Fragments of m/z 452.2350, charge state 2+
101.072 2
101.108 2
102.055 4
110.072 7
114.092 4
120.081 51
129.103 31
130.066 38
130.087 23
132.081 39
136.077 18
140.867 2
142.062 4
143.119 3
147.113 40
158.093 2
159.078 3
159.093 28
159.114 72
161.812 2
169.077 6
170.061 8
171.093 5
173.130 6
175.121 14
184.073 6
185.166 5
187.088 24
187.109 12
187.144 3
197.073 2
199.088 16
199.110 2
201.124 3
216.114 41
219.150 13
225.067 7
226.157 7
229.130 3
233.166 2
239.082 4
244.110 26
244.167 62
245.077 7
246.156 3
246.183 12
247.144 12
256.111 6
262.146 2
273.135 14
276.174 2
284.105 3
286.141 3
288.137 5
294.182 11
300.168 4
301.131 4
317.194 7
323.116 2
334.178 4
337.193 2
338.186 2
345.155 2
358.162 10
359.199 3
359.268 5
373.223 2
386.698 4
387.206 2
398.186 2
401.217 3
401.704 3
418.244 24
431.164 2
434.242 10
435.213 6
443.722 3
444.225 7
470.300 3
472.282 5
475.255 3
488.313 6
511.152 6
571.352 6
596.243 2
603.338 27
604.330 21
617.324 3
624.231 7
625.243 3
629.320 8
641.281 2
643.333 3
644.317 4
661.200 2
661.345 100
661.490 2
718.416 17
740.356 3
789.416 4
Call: NWDELVK
Confidence in the match: confident
Mods: none; Elemental formula: C41H62N10O13; Theoretical neutral mass: 902.4498 Da; Precursor mass error: +6.3 ppm; Bonds covered: 6 of 6; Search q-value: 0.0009; Protein's organism: Saccharomyces cerevisiae; Measured neutral mass: 902.455 Da; Order taken from the database: none
Annotation:
  101.108 immonium K
  102.055 immonium E
  129.103 y1-H2O
  130.087 y1-NH3
  147.113 y1
  159.093 immonium W
  246.183 y2
  273.135 a2
  284.105 b2-NH3
  301.131 b2
  359.268 y3
  386.698 y6-NH3^2
  443.722 prec-NH3^2
  470.300 y4-H2O
  488.313 y4
  603.338 y5
  789.416 y6

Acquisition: The sample material stems from Saccharomyces cerevisiae. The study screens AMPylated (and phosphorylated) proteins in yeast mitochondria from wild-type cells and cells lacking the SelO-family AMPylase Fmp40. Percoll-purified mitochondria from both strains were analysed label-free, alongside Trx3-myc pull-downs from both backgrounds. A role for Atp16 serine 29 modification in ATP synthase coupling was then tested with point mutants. Sample conditions: material: mitochondria; genotype: fmp40 deletion; method: Orbitrap Exploris 480, DDA positive mode. Cleavage enzyme: trypsin. The fragmentation method was HCD.